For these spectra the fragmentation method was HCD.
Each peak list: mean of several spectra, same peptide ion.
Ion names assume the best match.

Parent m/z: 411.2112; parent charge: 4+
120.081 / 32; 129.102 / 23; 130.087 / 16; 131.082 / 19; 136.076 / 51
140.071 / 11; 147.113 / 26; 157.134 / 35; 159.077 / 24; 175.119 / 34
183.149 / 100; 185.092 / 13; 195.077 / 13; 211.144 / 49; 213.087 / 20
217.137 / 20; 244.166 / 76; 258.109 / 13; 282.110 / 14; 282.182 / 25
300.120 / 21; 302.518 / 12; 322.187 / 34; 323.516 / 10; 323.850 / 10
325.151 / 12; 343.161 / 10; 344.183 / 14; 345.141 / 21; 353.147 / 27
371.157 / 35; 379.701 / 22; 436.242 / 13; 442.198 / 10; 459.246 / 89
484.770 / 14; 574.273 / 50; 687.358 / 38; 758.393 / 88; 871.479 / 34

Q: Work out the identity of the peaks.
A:
183.149,internal PL-CO
459.246,y3
758.393,y6
574.273,y4
211.144,internal PL
687.358,y5
371.157,b4-H2O
175.119,y1
871.479,y7
322.187,y2
120.081,imm(F)
282.182,internal PLA
159.077,internal SA
379.701,y6^2
300.120,b3-H2O
345.141,internal SAAD
213.087,b2-H2O
131.082,internal SA-CO
484.770,y8^2
344.183,y5^2
436.242,y7^2
258.109,internal AAD
323.850,y8^3 iso1
323.516,y8^3
442.198,b5-H2O

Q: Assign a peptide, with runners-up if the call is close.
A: ETSAADVPLAIDHFR
Match probability: 0.99